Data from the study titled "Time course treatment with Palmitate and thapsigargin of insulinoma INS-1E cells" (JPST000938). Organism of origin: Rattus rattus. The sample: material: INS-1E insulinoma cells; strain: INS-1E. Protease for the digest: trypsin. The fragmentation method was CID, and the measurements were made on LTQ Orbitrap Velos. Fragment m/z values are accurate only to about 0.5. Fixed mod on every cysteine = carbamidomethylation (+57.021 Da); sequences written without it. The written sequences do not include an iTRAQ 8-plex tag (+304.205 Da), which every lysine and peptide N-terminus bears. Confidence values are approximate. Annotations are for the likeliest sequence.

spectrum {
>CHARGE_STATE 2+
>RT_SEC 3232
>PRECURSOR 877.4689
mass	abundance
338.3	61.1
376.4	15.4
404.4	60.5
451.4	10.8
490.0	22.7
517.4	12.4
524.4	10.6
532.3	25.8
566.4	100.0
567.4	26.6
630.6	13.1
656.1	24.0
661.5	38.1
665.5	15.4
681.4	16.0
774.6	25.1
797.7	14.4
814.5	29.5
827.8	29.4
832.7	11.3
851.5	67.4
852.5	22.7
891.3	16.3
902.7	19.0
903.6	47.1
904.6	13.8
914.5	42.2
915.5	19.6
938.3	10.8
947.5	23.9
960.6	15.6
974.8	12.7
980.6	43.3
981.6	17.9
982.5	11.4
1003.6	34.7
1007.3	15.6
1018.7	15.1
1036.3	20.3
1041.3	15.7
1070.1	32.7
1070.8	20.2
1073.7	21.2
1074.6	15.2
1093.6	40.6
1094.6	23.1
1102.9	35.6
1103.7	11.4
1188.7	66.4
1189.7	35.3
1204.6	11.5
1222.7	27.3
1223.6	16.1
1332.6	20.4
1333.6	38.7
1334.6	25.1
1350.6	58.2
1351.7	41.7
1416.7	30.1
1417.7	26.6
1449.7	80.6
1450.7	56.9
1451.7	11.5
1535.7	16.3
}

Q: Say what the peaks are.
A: y2 at 338.3 | a1 at 376.4 | b1 at 404.4 | b2 at 532.3 | y4 at 566.4 | y4 isotope at 567.4 | b3 at 661.5 | y5 at 681.4 | b4 at 774.6 | y7 at 851.5 | y7 isotope at 852.5 | b5 at 903.6 | b5 isotope at 904.6 | b6 at 960.6 | y8 at 980.6 | y8 isotope at 981.6 | b7 at 1073.7 | b7 isotope at 1074.6 | y9 at 1093.6 | y9 isotope at 1094.6 | b8 at 1188.7 | b8 isotope at 1189.7 | y10 at 1222.7 | y10 isotope at 1223.6 | y11 at 1350.6 | y11 isotope at 1351.7 | b10 at 1416.7 | b10 isotope at 1417.7

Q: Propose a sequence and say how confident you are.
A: VQELEGLDVEYR, 99%

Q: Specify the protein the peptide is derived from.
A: CAP-Gly domain-containing linker protein 2 (Clip2, O55156, Rattus norvegicus), residues 732 to 743.

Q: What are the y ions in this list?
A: y2, y4, y5, y7, y8, y9, y10 and y11.

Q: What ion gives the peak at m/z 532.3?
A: The annotation at m/z 532.3 is b2, which stands for the first 2 residues (VQ), charge 1+.

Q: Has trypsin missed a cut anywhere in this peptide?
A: No missed cleavages.